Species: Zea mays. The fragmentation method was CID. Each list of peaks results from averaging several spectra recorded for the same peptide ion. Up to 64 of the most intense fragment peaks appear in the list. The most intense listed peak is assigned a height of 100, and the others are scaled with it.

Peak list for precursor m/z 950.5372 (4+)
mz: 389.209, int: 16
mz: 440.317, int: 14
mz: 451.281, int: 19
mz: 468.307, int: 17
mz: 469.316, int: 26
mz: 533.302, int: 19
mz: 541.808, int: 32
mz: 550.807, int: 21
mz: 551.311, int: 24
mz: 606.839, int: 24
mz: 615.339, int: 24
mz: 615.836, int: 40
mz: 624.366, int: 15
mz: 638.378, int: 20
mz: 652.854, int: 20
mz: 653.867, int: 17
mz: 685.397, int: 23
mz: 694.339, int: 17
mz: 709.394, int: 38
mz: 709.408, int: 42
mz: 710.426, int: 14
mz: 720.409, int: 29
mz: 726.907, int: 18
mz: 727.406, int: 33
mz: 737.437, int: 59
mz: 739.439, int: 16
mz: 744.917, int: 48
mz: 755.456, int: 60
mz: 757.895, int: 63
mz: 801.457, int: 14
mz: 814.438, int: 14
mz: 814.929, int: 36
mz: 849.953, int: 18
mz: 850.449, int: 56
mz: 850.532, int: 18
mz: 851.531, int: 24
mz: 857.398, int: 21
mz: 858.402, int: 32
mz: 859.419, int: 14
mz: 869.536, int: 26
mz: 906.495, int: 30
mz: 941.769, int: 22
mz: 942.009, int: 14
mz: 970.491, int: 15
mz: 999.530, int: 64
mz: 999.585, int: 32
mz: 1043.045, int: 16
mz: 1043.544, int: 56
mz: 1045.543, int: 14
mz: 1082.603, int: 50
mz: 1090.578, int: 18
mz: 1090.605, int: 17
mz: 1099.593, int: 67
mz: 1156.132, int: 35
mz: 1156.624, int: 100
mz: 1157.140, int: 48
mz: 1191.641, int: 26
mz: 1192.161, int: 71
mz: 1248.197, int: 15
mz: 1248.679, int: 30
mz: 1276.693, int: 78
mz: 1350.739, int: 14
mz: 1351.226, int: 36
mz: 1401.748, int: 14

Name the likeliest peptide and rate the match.
QLIISTVLMTFGIALISWLALPAKFTIYNFGTQK
Match confidence: very strong
Competing matches: -

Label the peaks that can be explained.
389.209 → FGIA internal
440.317 → a4
451.281 → b4-NH3
468.307 → b4
638.378 → b6-H2O
694.339 → y6
737.437 → b7-H2O
755.456 → b7
757.895 → y13^2+
814.438 → y14^2+
849.953 → y15^2+
850.532 → b8-H2O
851.531 → b8-NH3
857.398 → y7
906.495 → y16^2+
970.491 → y8
999.530 → y17^2+
999.585 → b9
1043.045 → y18^2+
1082.603 → b10-H2O
1090.605 → y19-H2O^2+
1099.593 → y19^2+
1156.132 → y20^2+
1191.641 → y21^2+
1192.161 → y21^2+ isotope
1248.197 → y22^2+
1248.679 → y22^2+ isotope
1276.693 → y23^2+

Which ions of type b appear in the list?
b4, b7 and b9.

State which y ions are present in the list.
y6, y7, y8, y13, y14, y15, y16, y17, y18, y19, y20, y21, y22 and y23.